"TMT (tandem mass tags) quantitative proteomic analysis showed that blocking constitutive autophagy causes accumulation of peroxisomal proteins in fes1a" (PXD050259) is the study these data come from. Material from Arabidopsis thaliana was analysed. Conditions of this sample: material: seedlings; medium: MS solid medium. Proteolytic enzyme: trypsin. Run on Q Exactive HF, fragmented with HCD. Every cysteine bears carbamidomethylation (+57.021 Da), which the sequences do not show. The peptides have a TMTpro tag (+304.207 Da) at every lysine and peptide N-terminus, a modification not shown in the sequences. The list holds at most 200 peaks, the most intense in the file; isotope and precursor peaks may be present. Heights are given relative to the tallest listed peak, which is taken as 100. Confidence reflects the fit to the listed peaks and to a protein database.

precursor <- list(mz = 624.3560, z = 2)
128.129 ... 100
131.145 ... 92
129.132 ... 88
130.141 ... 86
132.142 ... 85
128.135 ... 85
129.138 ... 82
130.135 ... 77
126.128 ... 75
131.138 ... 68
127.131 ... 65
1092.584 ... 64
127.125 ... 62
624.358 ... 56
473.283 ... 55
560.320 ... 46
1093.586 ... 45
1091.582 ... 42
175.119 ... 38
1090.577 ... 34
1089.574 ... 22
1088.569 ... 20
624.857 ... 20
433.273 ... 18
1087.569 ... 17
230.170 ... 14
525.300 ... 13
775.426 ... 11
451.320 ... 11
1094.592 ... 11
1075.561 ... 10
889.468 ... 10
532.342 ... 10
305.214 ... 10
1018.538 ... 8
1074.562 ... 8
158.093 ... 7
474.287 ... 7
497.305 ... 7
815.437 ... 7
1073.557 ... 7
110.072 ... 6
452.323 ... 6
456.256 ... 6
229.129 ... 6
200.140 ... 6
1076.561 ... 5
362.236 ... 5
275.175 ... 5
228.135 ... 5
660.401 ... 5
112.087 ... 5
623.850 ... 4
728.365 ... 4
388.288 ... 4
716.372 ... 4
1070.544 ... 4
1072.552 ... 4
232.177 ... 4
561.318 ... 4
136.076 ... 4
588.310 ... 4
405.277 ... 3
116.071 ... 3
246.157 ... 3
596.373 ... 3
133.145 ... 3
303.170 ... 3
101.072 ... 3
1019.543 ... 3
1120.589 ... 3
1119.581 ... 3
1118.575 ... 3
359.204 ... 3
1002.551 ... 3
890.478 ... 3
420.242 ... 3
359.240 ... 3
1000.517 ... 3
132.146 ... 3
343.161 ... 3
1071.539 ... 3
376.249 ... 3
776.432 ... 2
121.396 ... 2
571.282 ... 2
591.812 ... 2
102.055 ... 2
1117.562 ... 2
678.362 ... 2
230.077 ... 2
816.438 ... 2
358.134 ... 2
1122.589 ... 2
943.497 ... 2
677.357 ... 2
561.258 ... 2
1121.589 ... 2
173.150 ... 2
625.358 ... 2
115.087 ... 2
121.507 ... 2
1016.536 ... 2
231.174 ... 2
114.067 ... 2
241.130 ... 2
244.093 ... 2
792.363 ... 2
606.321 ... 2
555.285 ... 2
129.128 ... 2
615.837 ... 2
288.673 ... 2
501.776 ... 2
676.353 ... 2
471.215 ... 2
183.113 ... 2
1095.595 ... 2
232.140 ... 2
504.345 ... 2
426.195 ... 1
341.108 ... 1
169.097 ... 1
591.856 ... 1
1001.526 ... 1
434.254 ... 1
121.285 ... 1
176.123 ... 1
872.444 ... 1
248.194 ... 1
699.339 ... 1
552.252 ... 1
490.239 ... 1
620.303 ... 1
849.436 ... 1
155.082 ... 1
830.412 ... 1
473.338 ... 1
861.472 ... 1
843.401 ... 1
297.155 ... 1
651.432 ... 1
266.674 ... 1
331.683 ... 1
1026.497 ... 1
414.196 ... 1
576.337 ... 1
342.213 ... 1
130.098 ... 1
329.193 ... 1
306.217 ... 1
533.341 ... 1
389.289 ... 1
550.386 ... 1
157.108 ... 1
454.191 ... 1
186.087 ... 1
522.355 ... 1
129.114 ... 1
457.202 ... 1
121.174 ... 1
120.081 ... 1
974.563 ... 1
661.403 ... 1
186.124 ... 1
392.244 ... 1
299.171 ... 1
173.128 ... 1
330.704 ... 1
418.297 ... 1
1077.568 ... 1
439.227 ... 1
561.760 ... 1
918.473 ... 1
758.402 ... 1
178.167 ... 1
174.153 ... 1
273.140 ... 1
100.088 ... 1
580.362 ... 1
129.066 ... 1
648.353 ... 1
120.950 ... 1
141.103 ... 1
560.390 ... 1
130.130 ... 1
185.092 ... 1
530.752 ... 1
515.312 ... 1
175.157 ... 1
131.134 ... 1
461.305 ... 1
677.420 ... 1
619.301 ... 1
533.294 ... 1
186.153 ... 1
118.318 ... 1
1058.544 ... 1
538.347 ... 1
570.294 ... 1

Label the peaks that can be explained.
Imm-Q 101.072, Imm-R-NH3 112.087, tag reporter 126.128, tag reporter 127.125, tag reporter 127.131, tag reporter 128.129, tag reporter 128.135, Imm-R 129.114, tag reporter 129.128, tag reporter 129.132, tag reporter 129.138, tag reporter 130.130, tag reporter 130.135, tag reporter 130.141, tag reporter 131.134, tag reporter 131.138, tag reporter 131.145, tag reporter 132.142, tag reporter 132.146, tag reporter 133.145, y_1-H2O 157.108, y_1-NH3 158.093, y_1 175.119, y_1 iso1 176.123, y_2-NH3 229.129, y_2 246.157, internal NLA 299.171, cleaved tag 305.214, cleaved tag iso1 306.217, y_3-NH3 342.213, internal VQD 343.161, internal QDN 358.134, y_3 359.240, a_1 405.277, internal DNLA 414.196, b_1 433.273, y_4-NH3 456.256, internal VQDN 457.202, y_4 473.283, y_4 iso1 474.287, a_2 504.345, b_2-NH3 515.312, b_2 532.342, b_2 iso1 533.341, y_5-NH3 571.282, y_5 588.310, prec-NH3++ 615.837, prec++ 624.358, prec++ iso1 624.857, prec++ iso2 625.358, b_3 660.401, b_3 iso1 661.403, y_6-NH3 699.339, y_6 716.372, b_4-NH3 758.402, b_4 775.426, b_4 iso1 776.432, y_7 815.437, y_7 iso1 816.438, a_5 861.472, b_5-NH3 872.444, b_5 889.468, b_5 iso1 890.478, a_6 974.563, b_6 1002.551

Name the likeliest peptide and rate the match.
QVQDNLAR
Assignment confidence: confident

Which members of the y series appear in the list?
y1, y2, y3, y4, y5, y6 and y7.

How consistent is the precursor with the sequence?
We calculate m/z 624.3550, so the error is +1.6 ppm.

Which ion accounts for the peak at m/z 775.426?
At m/z 775.426 the ion is b_4, which denotes the first 4 residues (QVQD), charge 1+.

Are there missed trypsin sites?
No missed cleavages.